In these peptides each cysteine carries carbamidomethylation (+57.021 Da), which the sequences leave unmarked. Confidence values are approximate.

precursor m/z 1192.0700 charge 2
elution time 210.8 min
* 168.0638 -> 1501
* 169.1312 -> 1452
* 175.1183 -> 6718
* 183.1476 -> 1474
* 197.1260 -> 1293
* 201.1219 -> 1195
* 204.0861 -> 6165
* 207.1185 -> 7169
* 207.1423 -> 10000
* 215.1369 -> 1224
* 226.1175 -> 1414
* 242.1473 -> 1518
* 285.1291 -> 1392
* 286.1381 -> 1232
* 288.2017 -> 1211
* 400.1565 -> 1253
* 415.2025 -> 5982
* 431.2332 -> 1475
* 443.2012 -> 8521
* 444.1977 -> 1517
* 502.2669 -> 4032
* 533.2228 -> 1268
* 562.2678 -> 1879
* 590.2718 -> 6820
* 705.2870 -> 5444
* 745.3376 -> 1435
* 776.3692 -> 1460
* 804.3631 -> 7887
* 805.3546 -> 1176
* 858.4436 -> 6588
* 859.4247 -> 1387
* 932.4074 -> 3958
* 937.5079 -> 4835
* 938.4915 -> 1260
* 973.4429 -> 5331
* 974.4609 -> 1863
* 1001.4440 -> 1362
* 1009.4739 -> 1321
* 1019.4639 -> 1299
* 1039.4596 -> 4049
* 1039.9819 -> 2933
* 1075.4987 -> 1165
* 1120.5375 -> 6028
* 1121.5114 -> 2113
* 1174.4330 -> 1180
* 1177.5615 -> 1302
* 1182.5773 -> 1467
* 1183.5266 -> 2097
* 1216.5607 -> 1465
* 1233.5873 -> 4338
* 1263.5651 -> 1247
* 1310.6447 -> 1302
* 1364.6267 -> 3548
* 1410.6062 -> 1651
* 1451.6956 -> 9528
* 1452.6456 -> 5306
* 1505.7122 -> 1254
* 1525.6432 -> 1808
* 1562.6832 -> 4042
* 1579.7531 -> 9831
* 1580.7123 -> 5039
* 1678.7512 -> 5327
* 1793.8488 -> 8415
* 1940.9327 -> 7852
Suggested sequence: SFAHFDVQSMLFDLNEAAANR (confidence 0.99)
Modifications: none
Chemical formula: C105H155N29O33S
Calculated monoisotopic mass: 2382.1063 Da
Matched intensity: 48%
Bonds covered: 11 of 20
Species: Homo sapiens
Ions assigned:
1579.7531 → y14
1451.6956 → y13
443.2012 → b4
1793.8488 → y16
804.3631 → b7
1940.9327 → y17
590.2718 → b5
175.1183 → y1
858.4436 → y8
1120.5375 → y10
705.2870 → b6
1039.4596 → b19-NH3^2
502.2669 → y5
932.4074 → b16-H2O^2
1183.5266 → precursor-NH3^2
431.2332 → y4
776.3692 → a7
1001.4440 → b9-H2O
1019.4639 → b9
1263.5651 → b11

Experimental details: Sampled organism(s): Homo sapiens. The sample: strain: OVISE; material: cultured cells; genotype: ARID1A mutant with tet-inducible wild-type ARID1A; treatment: doxycycline (ARID1A induction); dose: 1 µg/ml; time: 96 h; medium: RPMI 1640 with 10% fetal calf serum. Peptides were generated by digestion with trypsin. The peptide ions were fragmented by HCD.